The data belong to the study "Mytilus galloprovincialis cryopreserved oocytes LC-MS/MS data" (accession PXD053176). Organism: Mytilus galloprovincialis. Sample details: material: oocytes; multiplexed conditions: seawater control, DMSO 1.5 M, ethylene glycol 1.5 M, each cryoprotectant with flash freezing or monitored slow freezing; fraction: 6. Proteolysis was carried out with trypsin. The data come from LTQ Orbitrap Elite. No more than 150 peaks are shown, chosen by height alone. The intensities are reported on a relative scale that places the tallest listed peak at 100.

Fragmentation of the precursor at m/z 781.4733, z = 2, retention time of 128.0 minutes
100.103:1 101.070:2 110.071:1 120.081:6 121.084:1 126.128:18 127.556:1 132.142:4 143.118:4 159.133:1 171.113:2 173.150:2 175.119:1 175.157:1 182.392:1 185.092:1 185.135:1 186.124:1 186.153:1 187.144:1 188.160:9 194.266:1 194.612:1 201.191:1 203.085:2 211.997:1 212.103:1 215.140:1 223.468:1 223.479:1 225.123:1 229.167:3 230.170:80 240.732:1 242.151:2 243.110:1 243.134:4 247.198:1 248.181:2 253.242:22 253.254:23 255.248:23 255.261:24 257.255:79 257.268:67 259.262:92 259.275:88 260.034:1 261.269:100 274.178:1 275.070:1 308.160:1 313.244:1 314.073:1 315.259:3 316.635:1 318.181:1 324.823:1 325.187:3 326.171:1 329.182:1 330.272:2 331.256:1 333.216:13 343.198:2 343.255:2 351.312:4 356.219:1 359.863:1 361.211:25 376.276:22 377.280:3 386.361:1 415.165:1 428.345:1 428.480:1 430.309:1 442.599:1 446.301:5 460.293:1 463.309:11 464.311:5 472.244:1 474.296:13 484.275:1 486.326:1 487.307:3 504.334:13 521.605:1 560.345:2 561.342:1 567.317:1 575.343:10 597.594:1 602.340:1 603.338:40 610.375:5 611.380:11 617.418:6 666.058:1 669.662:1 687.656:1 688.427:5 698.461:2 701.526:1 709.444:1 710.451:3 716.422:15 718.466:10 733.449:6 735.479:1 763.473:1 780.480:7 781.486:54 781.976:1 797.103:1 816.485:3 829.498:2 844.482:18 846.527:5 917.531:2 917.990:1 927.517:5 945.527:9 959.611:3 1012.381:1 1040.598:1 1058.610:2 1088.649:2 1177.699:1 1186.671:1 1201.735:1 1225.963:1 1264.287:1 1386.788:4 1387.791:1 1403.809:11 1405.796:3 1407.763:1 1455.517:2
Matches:
#1 (+229.16)-MLELQTIQK(+229.16) - 99%
Molecular formula: C64[13C]8H126N14[15N]2O19S
Mass error: +0.4 ppm
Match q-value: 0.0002
Protein: Arachidonate 5-lipoxygenase (MGAL_10B062342, A0A8B6CA31)
Position in protein: 131-139
Taxon: Mytilus galloprovincialis
Measured neutral mass: 1560.932 Da
Order not fixed by the main ion series: none
Ion assignments: 376.276 -> y1 | 504.334 -> y2 | 617.418 -> y3 | 718.466 -> y4 | 846.527 -> y5 | 959.611 -> y6 | 1088.649 -> y7 | 1201.735 -> y8 | 361.211 -> b1 | 474.296 -> b2 | 603.338 -> b3 | 716.422 -> b4 | 844.482 -> b5 | 945.527 -> b6 | 1058.610 -> b7 | 1186.671 -> b8 | 486.326 -> y2-H2O | 487.307 -> y2-NH3 | 829.498 -> y5-NH3 | 927.517 -> b6-H2O | 1040.598 -> b7-H2O | 333.216 -> a1 | 446.301 -> a2 | 575.343 -> a3 | 688.427 -> a4 | 816.485 -> a5 | 917.531 -> a6 | 325.187 -> int. LQT-H2O | 343.198 -> int. LQT | 356.219 -> int. LEL | 472.244 -> int. ELQT | 484.275 -> int. LELQ | 101.070 -> imm(Q) | 230.170 -> tag ion | 126.128 -> reporter ion | 377.280 -> y1 isotope